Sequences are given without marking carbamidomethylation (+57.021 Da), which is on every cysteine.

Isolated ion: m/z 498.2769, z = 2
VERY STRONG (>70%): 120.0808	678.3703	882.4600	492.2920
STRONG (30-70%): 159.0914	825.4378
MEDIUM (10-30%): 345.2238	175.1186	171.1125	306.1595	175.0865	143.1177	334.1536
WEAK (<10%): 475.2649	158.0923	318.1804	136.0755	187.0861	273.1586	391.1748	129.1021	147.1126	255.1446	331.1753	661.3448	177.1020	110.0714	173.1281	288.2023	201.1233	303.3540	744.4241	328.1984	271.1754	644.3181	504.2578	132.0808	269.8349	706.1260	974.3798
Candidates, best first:
1) LGFWFGIR (0.99)
Modifications: none | Calculated mass: 994.5389 Da | Cleavages seen: 7 of 7 | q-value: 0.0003
Assigned peaks: 120.08 -> imm(F) | 143.12 -> a2 | 158.09 -> y1-NH3 | 159.09 -> imm(W) | 171.11 -> b2 | 175.12 -> y1 | 271.18 -> y2-NH3 | 288.20 -> y2 | 306.16 -> int. FW-CO | 318.18 -> b3 | 328.20 -> y3-NH3 | 331.18 -> y5-NH3^2+ | 334.15 -> int. FW | 345.22 -> y3 | 391.17 -> int. GFW | 475.26 -> y4-NH3 | 492.29 -> y4 | 504.26 -> b4 | 661.34 -> y5-NH3 | 678.37 -> y5 | 825.44 -> y6 | 882.46 -> y7

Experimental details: Sample details: organism: microbial mat metagenome (Epsilon- and Gammaproteobacteria); material: filamentous microbial biofilm; setting: shallow-water marine gas vent, about 3 m depth; extract: total protein, Laemmli buffer and urea, in-gel trypsin digest; method: label-free nanoLC-MS/MS, C18, Q Exactive HF, data-dependent acquisition. Enzyme: trypsin.